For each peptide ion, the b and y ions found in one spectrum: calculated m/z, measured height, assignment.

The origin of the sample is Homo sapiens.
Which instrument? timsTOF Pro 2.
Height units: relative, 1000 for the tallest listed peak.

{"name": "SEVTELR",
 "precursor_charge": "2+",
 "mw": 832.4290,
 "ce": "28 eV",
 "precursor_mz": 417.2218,
 "msms": {"217.082": [338, "b2"], "288.203": [490, "y2"], "417.198": [762, "b4"], "417.246": [483, "y3"], "518.293": [1000, "y4"], "617.362": [1000, "y5"], "746.404": [192, "y6"]}}

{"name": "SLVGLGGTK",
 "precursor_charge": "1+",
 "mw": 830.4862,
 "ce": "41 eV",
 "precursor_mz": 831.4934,
 "msms": {"305.182": [556, "y3"], "357.213": [451, "b4"], "362.203": [747, "y4"], "470.297": [521, "b5"], "532.309": [1000, "y6"], "584.340": [479, "b7"], "631.377": [528, "y7"], "685.388": [366, "b8"], "744.461": [148, "y8"]}}

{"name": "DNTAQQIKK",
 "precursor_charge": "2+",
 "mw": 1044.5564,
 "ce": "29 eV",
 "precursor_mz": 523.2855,
 "msms": {"230.077": [426, "b2"], "388.292": [511, "y3"], "402.162": [511, "b4"], "516.350": [170, "y4"], "530.221": [489, "b5"], "644.409": [1000, "y5"], "658.279": [440, "b6"], "715.446": [482, "y6"], "771.363": [575, "b7"], "816.494": [801, "y7"]}}

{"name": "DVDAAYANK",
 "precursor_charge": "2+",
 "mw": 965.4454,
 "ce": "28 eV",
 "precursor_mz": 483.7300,
 "msms": {"261.156": [367, "y2"], "330.130": [437, "b3"], "332.193": [386, "y3"], "495.256": [563, "y4"], "566.293": [1000, "y5"], "637.330": [962, "y6"], "752.357": [842, "y7"], "851.426": [177, "y8"]}}

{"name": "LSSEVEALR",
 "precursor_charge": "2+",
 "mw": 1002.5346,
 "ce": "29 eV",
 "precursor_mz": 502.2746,
 "msms": {"359.240": [220, "y3"], "417.198": [199, "b4"], "488.283": [447, "y4"], "516.266": [149, "b5"], "587.351": [319, "y5"], "716.346": [337, "b7"], "716.394": [138, "y6"], "803.426": [627, "y7"], "890.458": [1000, "y8"]}}

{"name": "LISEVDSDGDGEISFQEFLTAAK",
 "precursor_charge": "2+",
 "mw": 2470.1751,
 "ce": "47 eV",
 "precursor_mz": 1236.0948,
 "msms": {"390.235": [1000, "y4"], "443.250": [740, "b4"], "542.318": [710, "b5"], "650.387": [510, "y6"], "657.345": [910, "b6"], "779.430": [770, "y7"], "859.404": [570, "b8"], "907.488": [400, "y8"], "1054.557": [290, "y9"], "1088.474": [470, "b11"], "1141.589": [290, "y10"], "1254.673": [250, "y11"], "1330.601": [600, "b13"], "1440.737": [700, "y13"], "1564.701": [250, "b15"]}}

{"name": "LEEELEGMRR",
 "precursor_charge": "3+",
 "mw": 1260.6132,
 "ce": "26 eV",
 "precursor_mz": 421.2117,
 "msms": {"243.134": [193, "b2"], "372.177": [82, "b3"], "381.208": [221, "y6^2"], "445.729": [184, "y7^2"], "462.261": [199, "y3"], "510.251": [801, "y8^2"], "519.282": [69, "y4"], "574.772": [1000, "y9^2"], "614.303": [130, "b5"], "648.325": [230, "y5"], "743.346": [148, "b6"], "761.409": [266, "y6"], "890.451": [109, "y7"]}}

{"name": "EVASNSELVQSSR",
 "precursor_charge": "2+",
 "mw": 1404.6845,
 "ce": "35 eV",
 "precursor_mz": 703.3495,
 "msms": {"229.118": [216, "b2"], "262.151": [80, "y2"], "300.155": [192, "b3"], "349.183": [406, "y3"], "387.187": [203, "b4"], "477.242": [1000, "y4"], "501.230": [200, "b5"], "576.310": [521, "y5"], "588.262": [200, "b6"], "689.394": [727, "y6"], "717.305": [84, "b7"], "818.437": [710, "y7"], "830.389": [269, "b8"], "905.469": [546, "y8"], "929.457": [125, "b9"], "1019.512": [230, "y9"], "1057.516": [17, "b10"], "1106.544": [302, "y10"], "1144.548": [72, "b11"], "1177.581": [483, "y11"]}}

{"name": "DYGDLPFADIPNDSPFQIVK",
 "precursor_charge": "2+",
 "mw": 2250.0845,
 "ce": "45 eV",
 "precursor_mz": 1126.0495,
 "msms": {"246.181": [631, "y2"], "279.098": [361, "b2"], "359.265": [590, "y3"], "451.146": [1000, "b4"], "564.230": [533, "b5"], "661.283": [467, "b6"], "731.445": [426, "y6"], "808.351": [279, "b7"], "818.477": [754, "y7"], "879.388": [426, "b8"], "994.415": [410, "b9"], "1107.499": [262, "b10"], "1144.600": [467, "y10"], "1372.711": [180, "y12"], "1590.816": [82, "y14"], "1687.869": [385, "y15"]}}

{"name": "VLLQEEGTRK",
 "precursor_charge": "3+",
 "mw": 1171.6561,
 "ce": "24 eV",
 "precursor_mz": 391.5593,
 "msms": {"424.217": [337, "y7^2"], "461.283": [444, "y4"], "480.759": [485, "y8^2"], "537.301": [225, "y9^2"], "590.326": [1000, "y5"], "719.368": [911, "y6"], "847.427": [751, "y7"], "960.511": [349, "y8"]}}

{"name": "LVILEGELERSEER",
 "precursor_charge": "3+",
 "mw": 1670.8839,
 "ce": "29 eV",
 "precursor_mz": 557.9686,
 "msms": {"326.244": [832, "b3"], "552.768": [752, "y9^2"], "617.289": [832, "y10^2"], "673.831": [655, "y11^2"], "730.373": [1000, "y12^2"], "749.393": [832, "b13^2"], "779.907": [628, "y13^2"], "1104.528": [628, "y9"]}}

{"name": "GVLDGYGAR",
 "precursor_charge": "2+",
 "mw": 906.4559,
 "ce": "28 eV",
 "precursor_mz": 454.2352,
 "msms": {"246.156": [129, "y2"], "303.178": [230, "y3"], "385.208": [200, "b4"], "442.230": [87, "b5"], "466.241": [129, "y4"], "523.262": [473, "y5"], "605.293": [349, "b6"], "638.289": [1000, "y6"], "733.352": [230, "b8"], "751.373": [89, "y7"]}}

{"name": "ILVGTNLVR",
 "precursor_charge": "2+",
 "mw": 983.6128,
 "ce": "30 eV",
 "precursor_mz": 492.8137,
 "msms": {"227.175": [119, "b2"], "326.244": [94, "b3"], "383.265": [208, "b4"], "387.271": [97, "y3"], "501.314": [86, "y4"], "602.362": [94, "y5"], "659.383": [757, "y6"], "758.452": [1000, "y7"], "871.536": [200, "y8"]}}

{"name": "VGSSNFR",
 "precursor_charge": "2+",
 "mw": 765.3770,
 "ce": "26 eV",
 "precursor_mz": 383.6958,
 "msms": {"322.187": [269, "y2"], "436.230": [151, "y3"], "523.262": [51, "y4"], "592.273": [87, "b6"], "610.294": [521, "y5"], "667.316": [1000, "y6"]}}